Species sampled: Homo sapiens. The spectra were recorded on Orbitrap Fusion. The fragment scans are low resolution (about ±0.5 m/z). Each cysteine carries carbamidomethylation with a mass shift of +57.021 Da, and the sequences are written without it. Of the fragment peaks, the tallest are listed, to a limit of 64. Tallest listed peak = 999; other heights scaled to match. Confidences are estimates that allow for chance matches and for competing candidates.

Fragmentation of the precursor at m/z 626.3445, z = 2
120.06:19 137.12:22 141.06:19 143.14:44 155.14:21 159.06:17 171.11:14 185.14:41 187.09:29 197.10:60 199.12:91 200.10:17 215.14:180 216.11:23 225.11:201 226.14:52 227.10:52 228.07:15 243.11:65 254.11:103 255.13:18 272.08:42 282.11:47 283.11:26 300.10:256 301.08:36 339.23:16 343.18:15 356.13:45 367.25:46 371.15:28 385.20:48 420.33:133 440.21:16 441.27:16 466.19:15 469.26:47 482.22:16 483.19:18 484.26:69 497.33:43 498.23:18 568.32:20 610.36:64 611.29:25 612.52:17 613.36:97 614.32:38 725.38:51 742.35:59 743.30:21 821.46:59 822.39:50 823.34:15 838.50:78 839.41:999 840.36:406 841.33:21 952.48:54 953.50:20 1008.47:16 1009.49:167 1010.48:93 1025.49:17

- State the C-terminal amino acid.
  Arginine [R].

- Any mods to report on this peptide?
  Yes, it carries a heavy SILAC label on R11.

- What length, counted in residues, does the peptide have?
  The peptide is 11 residues long.

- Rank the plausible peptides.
  ELGLPEELVSR(+10.01)
Reliability: 99%
Close rivals: none in contention

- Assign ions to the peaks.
    839.41 y7
  840.36 y7 isotope
  300.10 b3
  225.11 b2-H2O
  215.14 a2
  1009.49 y9
  420.33 y7++
  254.11 y2-H2O
  613.36 y5
  1010.48 y9 isotope
  484.26 y4
  243.11 b2
  742.35 y6
  821.46 y7-H2O
  725.38 y6-NH3
  385.20 a4
  282.11 b3-H2O
  185.14 y1
  614.32 y5 isotope
  371.15 y3
  743.30 y6 isotope

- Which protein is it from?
  GMP synthase [glutamine-hydrolyzing] (GMPS, P49915), residues 425 to 435.

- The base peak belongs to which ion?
  Ion: y7. m/z: 839.41. Corresponds to the last 7 residues (PEELVSR), charge 1+.